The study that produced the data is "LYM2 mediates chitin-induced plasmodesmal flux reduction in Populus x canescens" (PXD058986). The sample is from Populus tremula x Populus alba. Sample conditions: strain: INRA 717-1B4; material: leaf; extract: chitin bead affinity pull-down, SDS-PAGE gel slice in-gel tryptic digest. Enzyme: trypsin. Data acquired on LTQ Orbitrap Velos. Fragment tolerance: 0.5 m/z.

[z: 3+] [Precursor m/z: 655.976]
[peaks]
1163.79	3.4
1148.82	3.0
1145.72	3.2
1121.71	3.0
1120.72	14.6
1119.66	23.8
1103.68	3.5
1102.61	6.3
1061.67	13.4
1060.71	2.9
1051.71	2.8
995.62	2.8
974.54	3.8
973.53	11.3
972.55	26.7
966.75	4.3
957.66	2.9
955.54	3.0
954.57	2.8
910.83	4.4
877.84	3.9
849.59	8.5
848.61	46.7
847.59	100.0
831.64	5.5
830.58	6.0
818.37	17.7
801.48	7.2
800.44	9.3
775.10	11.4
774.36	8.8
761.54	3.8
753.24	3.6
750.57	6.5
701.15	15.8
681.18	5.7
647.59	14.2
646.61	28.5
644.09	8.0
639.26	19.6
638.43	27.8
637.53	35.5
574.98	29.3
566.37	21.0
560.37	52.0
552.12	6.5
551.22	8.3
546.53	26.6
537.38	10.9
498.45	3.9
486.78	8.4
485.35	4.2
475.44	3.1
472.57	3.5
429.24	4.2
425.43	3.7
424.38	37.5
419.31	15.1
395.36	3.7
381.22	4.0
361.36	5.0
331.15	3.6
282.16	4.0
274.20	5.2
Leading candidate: [Carbamidomethyl]-SSGGM[Oxidation]GGPGGPGFPLAFGQSK, 30%
Precursor neutral mass: 1964.906 Da
Fragment ions: 847.59 y8+, 560.37 b13++, 848.61 y8+ 13C, 424.38 y8++, 637.53 y6+, 574.98 y11++, 972.55 b12+, 1119.66 b13+, 566.37 y5+, 818.37 b10+, 701.15 b16++, 419.31 y4+, 1120.72 b13+ 13C, 973.53 b12+ 13C, 800.44 b10-H2O+, 774.36 b17++, 486.78 b12++, 750.57 y7+, 761.54 b9+, 1148.82 y11+, 1051.71 y10+